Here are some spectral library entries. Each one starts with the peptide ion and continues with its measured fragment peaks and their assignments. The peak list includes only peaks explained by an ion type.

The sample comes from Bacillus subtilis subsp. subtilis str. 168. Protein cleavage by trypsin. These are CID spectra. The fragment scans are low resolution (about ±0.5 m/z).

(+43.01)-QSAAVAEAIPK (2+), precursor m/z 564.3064
244.11: 0.323 (y(2)),
330.14: 0.036 (b(3)),
357.30: 0.189 (y(3)),
401.15: 0.122 (b(4)),
428.32: 0.043 (y(4)),
500.16: 0.163 (b(5)),
555.23: 1.000 (prec-H2O++),
557.43: 0.072 (y(5)),
571.37: 0.036 (b(6)),
628.43: 0.204 (y(6)),
700.26: 0.032 (b(7)),
727.51: 0.140 (y(7)),
771.21: 0.278 (b(8)),
798.56: 0.108 (y(8)),
866.43: 0.064 (b(9)-H2O),
884.35: 0.578 (b(9)),
956.54: 0.251 (y(10))
Assignment confidence: 0.90